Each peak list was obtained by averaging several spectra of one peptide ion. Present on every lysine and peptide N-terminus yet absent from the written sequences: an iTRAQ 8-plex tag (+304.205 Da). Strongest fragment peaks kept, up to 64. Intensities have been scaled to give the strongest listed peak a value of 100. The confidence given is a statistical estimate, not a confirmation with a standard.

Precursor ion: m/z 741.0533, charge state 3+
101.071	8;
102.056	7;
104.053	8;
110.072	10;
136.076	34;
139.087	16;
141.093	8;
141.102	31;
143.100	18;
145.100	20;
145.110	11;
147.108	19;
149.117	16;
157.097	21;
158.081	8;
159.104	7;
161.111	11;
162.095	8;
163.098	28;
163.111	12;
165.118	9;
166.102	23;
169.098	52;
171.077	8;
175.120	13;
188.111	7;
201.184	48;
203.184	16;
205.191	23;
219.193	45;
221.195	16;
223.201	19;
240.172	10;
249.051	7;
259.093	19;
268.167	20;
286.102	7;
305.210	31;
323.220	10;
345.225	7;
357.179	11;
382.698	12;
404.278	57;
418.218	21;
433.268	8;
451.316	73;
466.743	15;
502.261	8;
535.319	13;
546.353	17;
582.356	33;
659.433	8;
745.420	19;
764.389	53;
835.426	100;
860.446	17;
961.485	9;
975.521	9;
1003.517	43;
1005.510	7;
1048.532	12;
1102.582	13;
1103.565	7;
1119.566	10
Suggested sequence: VMNDAPAVASTDYMK (very high)
Mods: only the fixed ones
Monoisotopic mass: 2220.1380 Da
Backbone bonds with an ion: 12 of 14
Assignments:
104.053: immonium M
136.076: immonium Y
268.167: int PAV
305.210: whole tag
404.278: b1
451.316: y1
535.319: b2
582.356: y2
745.420: y3
764.389: b4
835.426: b5
860.446: y4
961.485: y5
975.521: a7
1003.517: b7
1048.532: y6
1102.582: b8
1119.566: y7

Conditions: Material from Escherichia coli was analysed. Precursors were fragmented using HCD.